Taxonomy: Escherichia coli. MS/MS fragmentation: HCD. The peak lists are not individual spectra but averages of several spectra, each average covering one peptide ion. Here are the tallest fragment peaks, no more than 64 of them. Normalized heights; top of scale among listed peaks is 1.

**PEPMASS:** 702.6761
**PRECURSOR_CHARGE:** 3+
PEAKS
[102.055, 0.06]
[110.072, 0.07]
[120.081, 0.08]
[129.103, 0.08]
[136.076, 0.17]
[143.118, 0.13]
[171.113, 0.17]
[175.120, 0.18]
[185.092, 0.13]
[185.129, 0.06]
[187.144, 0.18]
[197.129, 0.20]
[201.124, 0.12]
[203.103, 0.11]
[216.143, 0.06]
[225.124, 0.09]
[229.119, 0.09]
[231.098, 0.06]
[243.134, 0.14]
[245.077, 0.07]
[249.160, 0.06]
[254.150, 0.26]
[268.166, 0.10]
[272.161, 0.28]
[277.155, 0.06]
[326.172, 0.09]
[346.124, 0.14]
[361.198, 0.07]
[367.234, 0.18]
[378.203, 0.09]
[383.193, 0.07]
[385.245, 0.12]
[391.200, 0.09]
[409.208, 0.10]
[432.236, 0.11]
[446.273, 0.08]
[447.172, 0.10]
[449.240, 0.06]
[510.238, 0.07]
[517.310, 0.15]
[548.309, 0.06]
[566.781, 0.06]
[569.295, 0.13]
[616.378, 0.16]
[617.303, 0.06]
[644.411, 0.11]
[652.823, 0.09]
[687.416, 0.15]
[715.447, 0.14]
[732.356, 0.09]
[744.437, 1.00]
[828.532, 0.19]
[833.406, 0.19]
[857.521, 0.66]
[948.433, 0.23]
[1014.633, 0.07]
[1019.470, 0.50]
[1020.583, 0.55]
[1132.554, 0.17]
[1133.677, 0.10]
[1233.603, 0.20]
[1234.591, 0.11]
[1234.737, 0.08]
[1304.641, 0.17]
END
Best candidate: ELTTEDIATIADTYHAWR - high
Elemental formula: C93H140N24O32; Calculated monoisotopic mass: 2105.0065 Da; Backbone bonds with an ion: 12 of 17
Peak assignments:
* 1019.470 = y8
* 948.433 = y7
* 1233.603 = y10
* 833.406 = y6
* 175.120 = y1
* 1132.554 = y9
* 1304.641 = y11
* 136.076 = immonium Y
* 346.124 = TED internal
* 243.134 = b2
* 569.295 = y4
* 1234.591 = y10+i
* 432.236 = y3
* 447.172 = TTED internal
* 732.356 = y5
* 652.823 = y11(2+)
* 326.172 = b3-H2O
* 225.124 = b2-H2O
* 510.238 = y8(2+)
* 361.198 = y2
* 110.072 = immonium H
* 617.303 = y10(2+)
* 566.781 = y9(2+)
* 102.055 = a1